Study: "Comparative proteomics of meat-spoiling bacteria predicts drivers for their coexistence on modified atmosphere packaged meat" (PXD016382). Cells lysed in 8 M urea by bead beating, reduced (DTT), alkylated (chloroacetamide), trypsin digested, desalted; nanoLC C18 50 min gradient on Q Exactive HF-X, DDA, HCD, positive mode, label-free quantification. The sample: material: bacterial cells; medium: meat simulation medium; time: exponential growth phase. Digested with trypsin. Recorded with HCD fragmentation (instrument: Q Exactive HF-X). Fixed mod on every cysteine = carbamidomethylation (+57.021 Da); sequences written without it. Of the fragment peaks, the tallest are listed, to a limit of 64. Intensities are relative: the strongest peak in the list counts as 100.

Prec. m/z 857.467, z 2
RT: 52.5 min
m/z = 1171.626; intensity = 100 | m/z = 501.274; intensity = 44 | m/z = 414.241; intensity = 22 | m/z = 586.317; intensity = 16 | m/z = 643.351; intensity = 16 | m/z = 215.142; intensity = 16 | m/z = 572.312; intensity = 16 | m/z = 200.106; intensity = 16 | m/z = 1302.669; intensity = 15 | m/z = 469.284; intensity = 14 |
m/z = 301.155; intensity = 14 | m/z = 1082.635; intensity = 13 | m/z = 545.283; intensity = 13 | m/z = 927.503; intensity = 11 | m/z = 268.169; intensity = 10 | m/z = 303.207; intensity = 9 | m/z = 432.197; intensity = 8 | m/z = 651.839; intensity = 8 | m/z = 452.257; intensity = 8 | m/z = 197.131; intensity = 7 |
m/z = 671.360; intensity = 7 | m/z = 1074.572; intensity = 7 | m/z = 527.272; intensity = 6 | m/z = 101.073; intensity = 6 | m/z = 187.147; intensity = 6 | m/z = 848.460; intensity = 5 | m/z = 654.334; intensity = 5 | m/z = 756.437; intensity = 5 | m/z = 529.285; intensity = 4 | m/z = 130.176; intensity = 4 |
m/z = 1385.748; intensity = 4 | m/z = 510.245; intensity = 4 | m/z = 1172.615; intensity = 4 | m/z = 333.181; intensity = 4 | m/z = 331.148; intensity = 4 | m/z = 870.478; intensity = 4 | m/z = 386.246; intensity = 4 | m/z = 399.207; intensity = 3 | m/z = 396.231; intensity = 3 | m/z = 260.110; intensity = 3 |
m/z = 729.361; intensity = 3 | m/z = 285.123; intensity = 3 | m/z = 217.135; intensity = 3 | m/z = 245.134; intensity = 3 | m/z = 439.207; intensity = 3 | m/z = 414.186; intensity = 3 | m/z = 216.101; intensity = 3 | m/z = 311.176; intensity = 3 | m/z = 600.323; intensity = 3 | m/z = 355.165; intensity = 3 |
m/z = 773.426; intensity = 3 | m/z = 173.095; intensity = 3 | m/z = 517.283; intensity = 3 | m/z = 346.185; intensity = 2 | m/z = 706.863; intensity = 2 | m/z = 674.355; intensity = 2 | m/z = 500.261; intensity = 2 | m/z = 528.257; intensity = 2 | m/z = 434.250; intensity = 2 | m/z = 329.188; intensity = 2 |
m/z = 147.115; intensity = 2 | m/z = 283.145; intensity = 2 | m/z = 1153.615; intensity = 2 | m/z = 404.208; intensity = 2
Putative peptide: QSISSEPVIVAEEVAR
Match confidence: probable
Other contenders: -
PTMs: none; Elemental formula: C73H124N20O27; Explained intensity: 8%; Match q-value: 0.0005; Observed mass: 1712.919 Da; Order not fixed by the main ion series: Q1-S2, S4-E6, P7-I9, A11-R16
Labelled peaks: [(101.073, "a1"), (216.101, "b2"), (311.176, "b3-H2O"), (329.188, "b3"), (674.355, "y6"), (773.426, "y7"), (848.460, "prec-H2O++"), (1082.635, "y10"), (1385.748, "y13")]
Apparently also in the isolation window: LTAQMPFGNIAAPAGEK/2 at m/z 858.46, with y1 147.115, b2 215.142, y3 333.181, b4 414.241, y5 501.274, b5 545.283, y6 572.312, y7 643.351, y8 756.437, y9 870.478, y10 927.503, y11 1074.572, y12 1171.626, y13 1302.669